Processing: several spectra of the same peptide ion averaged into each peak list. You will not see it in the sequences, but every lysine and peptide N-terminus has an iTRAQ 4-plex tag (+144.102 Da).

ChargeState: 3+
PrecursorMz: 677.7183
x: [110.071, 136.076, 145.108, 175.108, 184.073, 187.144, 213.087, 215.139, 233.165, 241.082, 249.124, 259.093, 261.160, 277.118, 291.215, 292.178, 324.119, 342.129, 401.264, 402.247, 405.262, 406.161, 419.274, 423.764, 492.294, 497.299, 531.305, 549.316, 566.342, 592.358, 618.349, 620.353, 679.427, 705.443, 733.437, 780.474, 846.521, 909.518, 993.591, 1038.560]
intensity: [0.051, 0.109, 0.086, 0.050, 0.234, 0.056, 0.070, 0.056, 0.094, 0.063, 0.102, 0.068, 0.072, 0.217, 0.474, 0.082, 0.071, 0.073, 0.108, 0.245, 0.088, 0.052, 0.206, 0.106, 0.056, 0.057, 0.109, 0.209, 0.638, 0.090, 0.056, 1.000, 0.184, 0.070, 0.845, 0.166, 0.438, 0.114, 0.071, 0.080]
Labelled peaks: [(291.215, "y1 +K"), (419.274, "y2 +Q"), (566.342, "y3 +F"), (679.427, "y4 +L"), (780.474, "y5 +T"), (909.518, "y6 +E"), (1038.560, "y7 +E"), (292.178, "b1 +F"), (405.262, "b2 +I"), (492.294, "b3 +S"), (549.316, "b4 +G"), (620.353, "b5 +A"), (733.437, "b6 +I"), (846.521, "b7 +L"), (993.591, "b8 +F"), (401.264, "y2-H2O"), (402.247, "y2-NH3"), (531.305, "b4-H2O"), (592.358, "a5"), (705.443, "a6"), (187.144, "internal-TL-CO"), (215.139, "internal-TL"), (233.165, "internal-LF-CO"), (241.082, "internal-EE-H2O"), (249.124, "internal-FE-CO"), (259.093, "internal-EE"), (261.160, "internal-LF"), (277.118, "internal-FE"), (406.161, "internal-FEE"), (145.108, "intact tag")]
Plausible peptides:
1) FISGAILFEETLFQK	almost certain
Modifications: only the fixed ones; Elemental formula: C92[13C]6H151N19[15N]2O25; Calculated mass: 2030.1332 Da; Share of listed intensity explained: 87%; Protein: Fructose-bisphosphate aldolase (FBPA, Q7KQL9); Location: 78-92

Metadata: In terms of species, the sample is from Plasmodium falciparum. Method used for fragmentation: HCD.